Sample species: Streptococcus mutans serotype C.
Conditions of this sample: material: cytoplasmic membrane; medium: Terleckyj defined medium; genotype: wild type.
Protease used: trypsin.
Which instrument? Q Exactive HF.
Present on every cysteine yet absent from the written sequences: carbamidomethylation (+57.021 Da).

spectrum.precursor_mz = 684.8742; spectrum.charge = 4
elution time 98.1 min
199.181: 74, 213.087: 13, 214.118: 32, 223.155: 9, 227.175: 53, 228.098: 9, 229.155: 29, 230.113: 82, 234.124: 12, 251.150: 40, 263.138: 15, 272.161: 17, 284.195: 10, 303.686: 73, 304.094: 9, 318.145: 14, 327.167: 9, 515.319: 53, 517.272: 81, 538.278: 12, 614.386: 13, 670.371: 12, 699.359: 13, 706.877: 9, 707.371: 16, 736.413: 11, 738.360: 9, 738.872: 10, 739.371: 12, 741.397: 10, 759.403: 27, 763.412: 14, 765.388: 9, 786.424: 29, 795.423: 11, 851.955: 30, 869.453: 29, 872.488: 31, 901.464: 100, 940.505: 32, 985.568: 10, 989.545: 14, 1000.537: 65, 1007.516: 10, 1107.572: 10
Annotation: 517.272 y5, 199.181 a2, 227.175 b2, 872.488 y8, 851.955 y15^2, 786.424 y14-H2O^2, 759.403 y7, 763.412 y14-CH4SO^2, 739.371 y13^2+i, 795.423 y14^2, 741.397 y7-H2O, 738.872 y13^2, 985.568 y9, 706.877 y13-CH4SO^2
Putative peptide: LLFSTVSNTAILTM(ox)QDLLNKPASSR 90%
Modifications: oxidation on M14 | Error: +5.4 ppm | Explained intensity: 34% | Bond coverage: 8 of 24 | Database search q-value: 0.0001 | Source protein: 4-alpha-glucanotransferase (malQ, A0AAX1K2T7) | Residues: 435-459 | Taxon: Streptococcus mutans | Observed mass: 2735.468 Da